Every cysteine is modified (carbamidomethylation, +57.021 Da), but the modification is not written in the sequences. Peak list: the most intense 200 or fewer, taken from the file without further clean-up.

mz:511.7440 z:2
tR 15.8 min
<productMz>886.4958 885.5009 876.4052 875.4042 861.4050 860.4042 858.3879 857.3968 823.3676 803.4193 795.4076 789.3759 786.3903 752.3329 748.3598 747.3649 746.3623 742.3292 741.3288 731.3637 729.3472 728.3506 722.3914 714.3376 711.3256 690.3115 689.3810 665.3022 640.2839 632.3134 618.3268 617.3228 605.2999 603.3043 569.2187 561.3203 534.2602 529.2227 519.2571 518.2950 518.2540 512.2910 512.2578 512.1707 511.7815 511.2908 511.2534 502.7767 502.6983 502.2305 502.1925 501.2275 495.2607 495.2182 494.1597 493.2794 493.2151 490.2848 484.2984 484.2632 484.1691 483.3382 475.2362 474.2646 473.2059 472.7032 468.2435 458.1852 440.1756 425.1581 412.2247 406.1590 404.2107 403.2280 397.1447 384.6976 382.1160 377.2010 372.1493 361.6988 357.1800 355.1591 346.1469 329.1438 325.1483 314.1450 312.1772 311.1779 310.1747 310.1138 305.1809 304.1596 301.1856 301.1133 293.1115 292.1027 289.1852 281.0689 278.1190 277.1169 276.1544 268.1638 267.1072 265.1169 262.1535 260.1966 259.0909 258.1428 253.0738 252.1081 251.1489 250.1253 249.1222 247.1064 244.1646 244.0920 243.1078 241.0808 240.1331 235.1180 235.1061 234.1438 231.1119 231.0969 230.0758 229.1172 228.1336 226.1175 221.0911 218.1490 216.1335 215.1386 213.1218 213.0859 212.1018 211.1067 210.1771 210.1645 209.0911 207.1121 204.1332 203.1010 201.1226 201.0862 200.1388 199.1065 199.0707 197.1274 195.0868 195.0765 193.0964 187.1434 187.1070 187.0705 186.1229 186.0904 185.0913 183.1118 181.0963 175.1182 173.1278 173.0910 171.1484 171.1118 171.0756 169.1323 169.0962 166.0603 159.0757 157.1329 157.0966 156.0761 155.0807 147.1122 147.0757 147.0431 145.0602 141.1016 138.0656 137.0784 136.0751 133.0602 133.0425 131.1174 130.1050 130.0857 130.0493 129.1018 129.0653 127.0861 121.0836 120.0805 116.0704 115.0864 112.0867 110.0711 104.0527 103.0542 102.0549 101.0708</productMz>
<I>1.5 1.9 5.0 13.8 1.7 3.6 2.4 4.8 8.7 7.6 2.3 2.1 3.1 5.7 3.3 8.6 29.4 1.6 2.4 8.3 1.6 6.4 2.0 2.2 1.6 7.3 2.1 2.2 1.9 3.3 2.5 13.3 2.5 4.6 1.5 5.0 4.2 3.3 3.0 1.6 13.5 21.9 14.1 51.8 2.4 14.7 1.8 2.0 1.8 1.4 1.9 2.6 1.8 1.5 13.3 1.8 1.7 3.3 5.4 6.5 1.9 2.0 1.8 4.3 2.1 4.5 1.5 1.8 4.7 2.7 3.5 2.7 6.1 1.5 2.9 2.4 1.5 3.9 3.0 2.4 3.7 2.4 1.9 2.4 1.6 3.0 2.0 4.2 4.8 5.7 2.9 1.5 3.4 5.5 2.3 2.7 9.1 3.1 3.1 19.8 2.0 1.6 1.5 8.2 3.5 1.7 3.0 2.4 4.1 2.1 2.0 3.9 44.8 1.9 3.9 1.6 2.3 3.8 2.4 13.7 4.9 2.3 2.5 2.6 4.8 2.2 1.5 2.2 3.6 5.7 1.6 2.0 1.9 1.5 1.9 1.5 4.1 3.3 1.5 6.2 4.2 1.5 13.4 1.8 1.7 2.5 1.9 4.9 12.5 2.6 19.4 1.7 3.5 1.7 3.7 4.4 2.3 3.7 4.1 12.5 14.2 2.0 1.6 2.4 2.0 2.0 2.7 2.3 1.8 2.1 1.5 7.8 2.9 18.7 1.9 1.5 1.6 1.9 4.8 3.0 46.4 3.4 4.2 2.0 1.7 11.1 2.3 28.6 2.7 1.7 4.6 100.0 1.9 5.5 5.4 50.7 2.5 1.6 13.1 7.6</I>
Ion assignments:
  147.1122 y1 +K
  218.1490 y2 +A
  289.1852 y3 +A
  404.2107 y4 +D
  518.2540 y5 +N
  617.3228 y6 +V
  746.3623 y7 +E
  875.4042 y8 +E
  277.1169 b2 +FE
  406.1590 b3 +E
  129.1018 y1-H2O
  130.0857 y1-NH3
  200.1388 y2-H2O
  201.1226 y2-NH3
  501.2275 y5-NH3
  728.3506 y7-H2O
  857.3968 y8-H2O
  249.1222 a2
  301.1133 internal-NDA
  329.1438 internal-VND
  372.1493 internal-NDAA
  458.1852 internal-EVND
  102.0549 imm. E
  120.0805 imm. F
  121.0836 imm. F iso1
  130.1050 y1-H2O iso1
  250.1253 a2 iso1
  278.1190 b2 iso1
  502.2305 y5-NH3 iso1
  519.2571 y5 iso1
  618.3268 y6 iso1
  729.3472 y7-H2O iso1
  747.3649 y7 iso1
  876.4052 y8 iso1
Peptide candidates:
* FEEVNDAAK (0.99)
Modifications: none | Formula: C44H67N11O17 | Theoretical neutral mass: 1021.4716 Da | Intensity explained: 36% | Bond coverage: 8 of 8 | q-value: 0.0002 | Protein: Very long-chain specific acyl-CoA dehydrogenase, mitochondrial (LOC116295518, A0A6P8HV19) | Measured neutral mass: 1021.473 Da | Residues whose order the peaks leave open: none

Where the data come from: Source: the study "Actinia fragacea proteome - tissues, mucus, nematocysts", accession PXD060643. Taxon: Actinia fragacea. Sample conditions: extract: SDT buffer protein extract, trypsin digest. The peptides result from digestion with trypsin. Analysis was carried out on Q Exactive HF.